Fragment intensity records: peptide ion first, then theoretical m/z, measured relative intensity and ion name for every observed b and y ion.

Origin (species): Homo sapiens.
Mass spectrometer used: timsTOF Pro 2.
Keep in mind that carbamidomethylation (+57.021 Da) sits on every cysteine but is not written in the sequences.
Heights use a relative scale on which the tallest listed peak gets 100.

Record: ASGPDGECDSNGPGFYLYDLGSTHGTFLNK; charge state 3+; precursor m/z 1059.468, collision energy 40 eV
<pre>
374.240 <65> "y3+"
428.178 <47> "b5+"
521.308 <36> "y4+"
614.242 <55> "b7+"
679.377 <40> "y6+"
726.859 <99> "y13++"
774.272 <100> "b8+"
783.402 <97> "y14++"
816.436 <34> "y7+"
889.299 <41> "b9+"
976.331 <43> "b10+"
1004.516 <30> "y9+"
1015.505 <43> "y18++"
1044.015 <91> "y19++"
1061.537 <24> "y10+"
1144.553 <46> "y21++"
1282.082 <49> "y23++"
1375.114 <35> "y25++"
</pre>

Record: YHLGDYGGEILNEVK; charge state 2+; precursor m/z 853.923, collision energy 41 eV
<pre>
301.130 <100> "b2+"
414.214 <41> "b3+"
471.235 <48> "b4+"
489.267 <85> "y4+"
586.262 <79> "b5+"
715.435 <92> "y6+"
749.325 <63> "b6+"
806.347 <45> "b7+"
958.520 <57> "y9+"
992.411 <67> "b9+"
1105.495 <24> "b10+"
1121.584 <31> "y10+"
1218.579 <24> "b11+"
1293.632 <51> "y12+"
1406.716 <57> "y13+"
</pre>

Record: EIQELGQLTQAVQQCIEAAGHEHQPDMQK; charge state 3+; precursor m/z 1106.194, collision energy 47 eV
<pre>
371.193 <43> "b3+"
500.235 <51> "b4+"
603.770 <58> "y10++"
613.319 <23> "b5+"
670.341 <54> "b6+"
739.328 <51> "y13++"
798.399 <51> "b7+"
875.885 <50> "y15++"
1003.944 <100> "y17++"
1053.478 <36> "y18++"
1088.997 <39> "y19++"
1140.589 <28> "b10+"
1203.550 <36> "y21++"
1260.092 <32> "y22++"
1310.695 <11> "b12+"
1324.121 <44> "y23++"
1350.146 <22> "b24++"
1352.632 <50> "y24++"
1409.174 <53> "y25++"
</pre>

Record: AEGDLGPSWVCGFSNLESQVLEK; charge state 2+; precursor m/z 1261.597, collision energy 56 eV
<pre>
389.239 <84> "y3+"
488.308 <62> "y4+"
543.241 <55> "b6+"
703.398 <39> "y6+"
727.326 <58> "b8+"
913.405 <46> "b9+"
1012.473 <58> "b10+"
1059.568 <37> "y9+"
1146.600 <8> "y10+"
1172.504 <100> "b11+"
1293.668 <31> "y11+"
1376.594 <50> "b13+"
1510.721 <21> "y13+"
1609.789 <47> "y14+"
</pre>

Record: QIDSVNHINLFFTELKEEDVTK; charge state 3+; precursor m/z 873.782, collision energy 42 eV
<pre>
347.229 <68> "y3+"
481.264 <82> "y8++"
545.785 <28> "y9++"
596.309 <92> "y10++"
641.333 <73> "b11++"
657.320 <45> "b6+"
720.341 <63> "y6+"
743.377 <69> "y12++"
794.379 <52> "b7+"
848.436 <64> "y7+"
961.520 <52> "y8+"
982.012 <61> "y16++"
1039.034 <100> "y17++"
1088.568 <53> "y18++"
1090.563 <73> "y9+"
1132.084 <39> "y19++"
1134.590 <20> "b10+"
1137.058 <23> "b19++"
1189.597 <95> "y20++"
1191.610 <37> "y10+"
1237.116 <45> "b21++"
1281.659 <29> "b11+"
</pre>

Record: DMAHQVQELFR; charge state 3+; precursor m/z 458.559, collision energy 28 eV
<pre>
282.661 <9> "y4++"
322.187 <82> "y2+"
435.271 <75> "y3+"
455.171 <90> "b4+"
528.783 <76> "y8++"
564.301 <81> "y9++"
564.314 <100> "y4+"
583.229 <84> "b5+"
682.298 <95> "b6+"
692.373 <65> "y5+"
791.441 <53> "y6+"
810.356 <69> "b7+"
919.500 <57> "y7+"
</pre>

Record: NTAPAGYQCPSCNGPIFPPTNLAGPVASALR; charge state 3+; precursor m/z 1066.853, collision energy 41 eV
<pre>
288.203 <19> "y2+"
446.272 <19> "y4+"
517.309 <19> "y5+"
682.388 <100> "y14++"
713.430 <29> "y7+"
755.922 <23> "y15++"
770.452 <33> "y8+"
803.368 <19> "b8+"
841.489 <19> "y9+"
860.991 <24> "y17++"
963.399 <39> "b9+"
1026.538 <35> "y20++"
1060.452 <35> "b10+"
1068.616 <14> "y11+"
1118.581 <8> "y22++"
1147.484 <7> "b11+"
1198.596 <12> "y23++"
1363.769 <9> "y14+"
1421.557 <20> "b13+"
1478.579 <19> "b14+"
</pre>

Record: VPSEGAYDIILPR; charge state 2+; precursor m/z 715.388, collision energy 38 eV
<pre>
385.256 <48> "y3+"
413.203 <6> "b4+"
498.340 <49> "y4+"
611.424 <42> "y5+"
726.451 <36> "y6+"
819.352 <100> "b8+"
889.514 <51> "y7+"
960.551 <31> "y8+"
1017.573 <31> "y9+"
1146.615 <5> "y10+"
1158.604 <82> "b11+"
1233.647 <37> "y11+"
1330.700 <52> "y12+"
</pre>

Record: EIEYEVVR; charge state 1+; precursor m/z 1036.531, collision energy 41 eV
<pre>
502.298 <100> "y4+"
664.282 <40> "b5+"
665.362 <57> "y5+"
763.351 <74> "b6+"
862.419 <45> "b7+"
</pre>

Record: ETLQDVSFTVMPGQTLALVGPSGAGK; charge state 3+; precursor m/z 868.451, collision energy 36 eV
<pre>
204.134 <39> "y2+"
275.171 <40> "y3+"
419.225 <49> "y5+"
472.240 <53> "b4+"
516.278 <34> "y6+"
573.299 <100> "y7+"
587.267 <25> "b5+"
672.367 <42> "y8+"
676.880 <59> "y15++"
686.336 <21> "b6+"
742.401 <78> "y16++"
785.452 <31> "y9+"
856.489 <36> "y10+"
969.573 <15> "y11+"
1021.484 <18> "b9+"
1120.552 <17> "b10+"
1251.593 <33> "b11+"
1483.794 <16> "y16+"
</pre>

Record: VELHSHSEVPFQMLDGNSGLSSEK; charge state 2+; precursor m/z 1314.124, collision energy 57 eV
<pre>
276.155 <100> "y2+"
450.219 <55> "y4+"
479.261 <8> "b4+"
563.304 <63> "y5+"
566.293 <97> "b5+"
790.384 <57> "b7+"
919.427 <78> "b8+"
993.448 <63> "y10+"
1018.495 <46> "b9+"
</pre>

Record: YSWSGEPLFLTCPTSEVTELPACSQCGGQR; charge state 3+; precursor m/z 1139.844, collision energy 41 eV
<pre>
524.214 <41> "b4+"
560.735 <89> "y10++"
577.251 <16> "y5+"
617.277 <36> "y11++"
681.798 <28> "y12++"
705.310 <47> "y6+"
710.278 <43> "b6+"
732.322 <36> "y13++"
781.856 <38> "y14++"
792.342 <46> "y7+"
920.415 <58> "b8+"
952.372 <30> "y8+"
988.944 <31> "y18++"
1023.409 <29> "y9+"
1067.483 <38> "b9+"
1068.959 <54> "y19++"
1119.483 <23> "y20++"
1120.462 <100> "y10+"
1176.025 <43> "y21++"
1180.567 <26> "b10+"
1233.546 <31> "y11+"
1249.559 <27> "y22++"
1354.627 <37> "y24++"
1441.646 <25> "b12+"
</pre>

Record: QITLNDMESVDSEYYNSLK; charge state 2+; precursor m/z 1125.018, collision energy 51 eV
<pre>
456.282 <77> "b4+"
461.272 <66> "y4+"
570.325 <100> "b5+"
624.335 <87> "y5+"
685.352 <71> "b6+"
916.441 <38> "y7+"
945.435 <49> "b8+"
1003.473 <16> "y8+"
1118.500 <70> "y9+"
1217.568 <14> "y10+"
1304.600 <51> "y11+"
1564.684 <48> "y13+"
</pre>

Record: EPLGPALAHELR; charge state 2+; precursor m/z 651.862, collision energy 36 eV
<pre>
554.305 <54> "y4+"
625.342 <100> "y5+"
738.426 <67> "y6+"
809.463 <35> "y7+"
886.478 <56> "b9+"
963.537 <68> "y9+"
1076.621 <53> "y10+"
</pre>